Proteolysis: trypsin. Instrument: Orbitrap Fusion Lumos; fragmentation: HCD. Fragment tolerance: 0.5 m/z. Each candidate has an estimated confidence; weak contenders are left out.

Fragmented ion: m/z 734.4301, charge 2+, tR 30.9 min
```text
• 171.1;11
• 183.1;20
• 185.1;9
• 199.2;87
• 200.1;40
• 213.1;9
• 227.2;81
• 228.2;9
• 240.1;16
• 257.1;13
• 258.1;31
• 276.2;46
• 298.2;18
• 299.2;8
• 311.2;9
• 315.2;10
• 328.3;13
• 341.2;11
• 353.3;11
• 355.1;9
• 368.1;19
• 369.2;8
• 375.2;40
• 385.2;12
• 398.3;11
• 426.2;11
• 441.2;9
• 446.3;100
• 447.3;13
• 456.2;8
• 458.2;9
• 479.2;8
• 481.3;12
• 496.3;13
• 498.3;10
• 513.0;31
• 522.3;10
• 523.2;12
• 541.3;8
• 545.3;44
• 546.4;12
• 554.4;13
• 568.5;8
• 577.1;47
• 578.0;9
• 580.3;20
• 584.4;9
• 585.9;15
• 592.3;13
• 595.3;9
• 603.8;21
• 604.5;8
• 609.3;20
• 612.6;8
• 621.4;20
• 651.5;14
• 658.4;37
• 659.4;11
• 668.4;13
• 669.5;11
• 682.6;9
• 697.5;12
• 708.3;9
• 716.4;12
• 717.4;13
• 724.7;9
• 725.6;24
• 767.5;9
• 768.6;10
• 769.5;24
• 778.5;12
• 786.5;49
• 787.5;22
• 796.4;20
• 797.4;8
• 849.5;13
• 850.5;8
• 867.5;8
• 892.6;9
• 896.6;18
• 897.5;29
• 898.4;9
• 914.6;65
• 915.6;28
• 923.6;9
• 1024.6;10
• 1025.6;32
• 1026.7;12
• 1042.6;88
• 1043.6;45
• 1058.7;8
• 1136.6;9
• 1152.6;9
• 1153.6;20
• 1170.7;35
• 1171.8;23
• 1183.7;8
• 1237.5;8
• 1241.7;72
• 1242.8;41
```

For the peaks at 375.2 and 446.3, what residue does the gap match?
The two peaks differ by 71.1; this matches alanine (A), residue mass 71.0.

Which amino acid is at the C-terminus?
Lysine, i.e. K.

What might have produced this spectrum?
LLAQQQQLVAVEK
Reliability: very strong
Also possible: nothing close

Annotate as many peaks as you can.
276.2 = y2, 375.2 = y3, 446.3 = y4, 545.3 = y5, 658.4 = y6, 786.5 = y7, 914.6 = y8, 1042.6 = y9, 1170.7 = y10, 585.9 = y10^2+, 1241.7 = y11, 621.4 = y11^2+, 227.2 = b2, 298.2 = b3, 426.2 = b4, 554.4 = b5, 923.6 = b8, 258.1 = y2-18, 769.5 = y7-17, 897.5 = y8-17, 1024.6 = y9-18, 1025.6 = y9-17, 1152.6 = y10-18, 1153.6 = y10-17, 199.2 = a2, 398.3 = a4, 725.6 = parent-18^2+, 447.3 = y4 iso1, 546.4 = y5 iso1, 659.4 = y6 iso1, 787.5 = y7 iso1, 898.4 = y8-17 iso1, 915.6 = y8 iso1, 1026.7 = y9-17 iso1, 1043.6 = y9 iso1, 1171.8 = y10 iso1, 1242.8 = y11 iso1

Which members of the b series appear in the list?
b2, b3, b4, b5 and b8.

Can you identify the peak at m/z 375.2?
The m/z 375.2 peak is y3, meaning the last 3 residues (VEK), charge 1+.